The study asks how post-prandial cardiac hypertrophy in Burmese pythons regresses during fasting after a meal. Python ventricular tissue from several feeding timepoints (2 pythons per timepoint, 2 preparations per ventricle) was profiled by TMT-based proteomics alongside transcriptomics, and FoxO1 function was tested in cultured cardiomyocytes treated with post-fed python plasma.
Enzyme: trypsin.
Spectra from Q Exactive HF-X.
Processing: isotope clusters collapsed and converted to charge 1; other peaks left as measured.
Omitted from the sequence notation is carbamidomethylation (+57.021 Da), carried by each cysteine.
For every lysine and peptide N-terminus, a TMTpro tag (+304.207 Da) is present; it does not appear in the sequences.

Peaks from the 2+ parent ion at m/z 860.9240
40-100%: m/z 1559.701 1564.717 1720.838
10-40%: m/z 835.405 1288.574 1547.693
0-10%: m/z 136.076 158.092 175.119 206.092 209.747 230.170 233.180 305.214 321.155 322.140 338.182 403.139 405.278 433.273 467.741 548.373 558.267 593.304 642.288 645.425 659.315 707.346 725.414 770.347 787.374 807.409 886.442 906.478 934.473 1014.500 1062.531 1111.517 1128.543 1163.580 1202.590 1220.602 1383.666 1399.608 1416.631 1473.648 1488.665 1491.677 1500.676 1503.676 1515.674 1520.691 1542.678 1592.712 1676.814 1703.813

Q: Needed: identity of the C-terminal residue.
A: R, that is, arginine.

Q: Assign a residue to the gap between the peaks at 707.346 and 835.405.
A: The gap is 128.059, which matches glutamine (Q), residue mass 128.059.

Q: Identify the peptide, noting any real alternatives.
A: QCNQVQTGYYR
Certainty: near certain
Other possibilities: none close

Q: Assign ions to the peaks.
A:
| m/z | ion |
|---|---|
| 1720.838 | prec |
| 1288.574 | y10 |
| 835.405 | b4 |
| 433.273 | b1 |
| 175.119 | y1 |
| 934.473 | b5 |
| 136.076 | imm. Y |
| 1128.543 | y9 |
| 787.374 | y6 |
| 659.315 | y5 |
| 321.155 | y2-NH3 |
| 1062.531 | b6 |
| 558.267 | y4 |
| 886.442 | y7 |
| 305.214 | whole tag |
| 1014.500 | y8 |
| 405.278 | a1 |
| 707.346 | b3 |
| 593.304 | b2 |
| 1220.602 | b8 |
| 338.182 | y2 |
| 770.347 | y6-NH3 |
| 158.092 | y1-NH3 |
| 1383.666 | b9 |
| 807.409 | a4 |
| 1111.517 | y9-NH3 |
| 906.478 | a5 |
| 1163.580 | b7 |
| 1202.590 | b8-H2O |
| 642.288 | y5-NH3 |
| 403.139 | int(CNQ) |
| 322.140 | int(TGY) |